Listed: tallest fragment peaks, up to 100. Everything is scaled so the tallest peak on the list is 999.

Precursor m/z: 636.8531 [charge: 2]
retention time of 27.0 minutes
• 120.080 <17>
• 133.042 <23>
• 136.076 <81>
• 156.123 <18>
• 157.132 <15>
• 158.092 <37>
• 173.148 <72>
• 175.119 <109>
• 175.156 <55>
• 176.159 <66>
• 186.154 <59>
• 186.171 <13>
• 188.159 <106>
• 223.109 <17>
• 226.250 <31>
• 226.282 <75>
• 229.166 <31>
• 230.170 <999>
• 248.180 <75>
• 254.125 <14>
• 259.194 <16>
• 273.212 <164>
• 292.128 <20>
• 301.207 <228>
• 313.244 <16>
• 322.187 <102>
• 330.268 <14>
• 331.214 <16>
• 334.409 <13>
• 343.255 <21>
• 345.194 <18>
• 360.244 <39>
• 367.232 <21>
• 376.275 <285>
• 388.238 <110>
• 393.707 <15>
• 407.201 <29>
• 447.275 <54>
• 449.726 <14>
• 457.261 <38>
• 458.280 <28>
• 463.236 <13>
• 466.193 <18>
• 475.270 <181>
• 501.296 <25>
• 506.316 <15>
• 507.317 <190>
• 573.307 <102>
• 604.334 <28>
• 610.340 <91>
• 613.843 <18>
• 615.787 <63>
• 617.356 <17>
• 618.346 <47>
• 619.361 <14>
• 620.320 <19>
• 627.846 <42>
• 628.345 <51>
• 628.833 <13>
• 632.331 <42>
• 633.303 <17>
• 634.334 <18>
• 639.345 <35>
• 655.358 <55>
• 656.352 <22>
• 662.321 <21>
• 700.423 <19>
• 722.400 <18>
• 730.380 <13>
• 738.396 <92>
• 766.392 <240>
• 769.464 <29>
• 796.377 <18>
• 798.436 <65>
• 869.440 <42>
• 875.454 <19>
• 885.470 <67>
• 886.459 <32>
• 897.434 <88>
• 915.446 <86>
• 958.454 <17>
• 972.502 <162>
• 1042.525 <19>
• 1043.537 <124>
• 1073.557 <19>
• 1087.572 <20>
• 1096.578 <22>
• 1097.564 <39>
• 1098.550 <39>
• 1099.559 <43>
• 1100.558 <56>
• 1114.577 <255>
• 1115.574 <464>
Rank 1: [+229.1629]-ASSYQMK[+229.1629] (very high, 98%)
Formula: C50[13C]8H95N11[15N]2O16S
Share of listed intensity explained: 51%
Bond coverage: 5 of 6
Protein: Terminal uridylyltransferase 4 (TUT4, Q5TAX3)
Location: 143-149
Organism: Homo sapiens
Precursor neutral mass: 1271.692 Da
Stretches of unproven order: Y4-Q5
Assignments: imm(Y) at 136.076; intact tag at 230.170; a1 at 273.212; b1 at 301.207; a2 at 360.244; y1 at 376.275; b2 at 388.238; a3 at 447.275; b3-H2O at 457.261; int(SSYQ) at 466.193; b3 at 475.270; y2 at 507.317; y3-NH3 at 618.346; b4-H2O at 620.320; prec-H2O²⁺ at 627.846; prec-NH3²⁺ at 628.345; a5 at 738.396; b5 at 766.392; y4 at 798.436; a6 at 869.440; y5 at 885.470; b6 at 897.434; y6 at 972.502

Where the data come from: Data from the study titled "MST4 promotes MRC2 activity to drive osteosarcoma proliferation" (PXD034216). Biological source: Homo sapiens. The sample: strain: SaOS-2; material: osteosarcoma cells; tmt mix: MST4 overexpression and empty vector control, three replicates each. The protein sample was treated with trypsin for digestion. Which instrument and fragmentation? Orbitrap Fusion and HCD.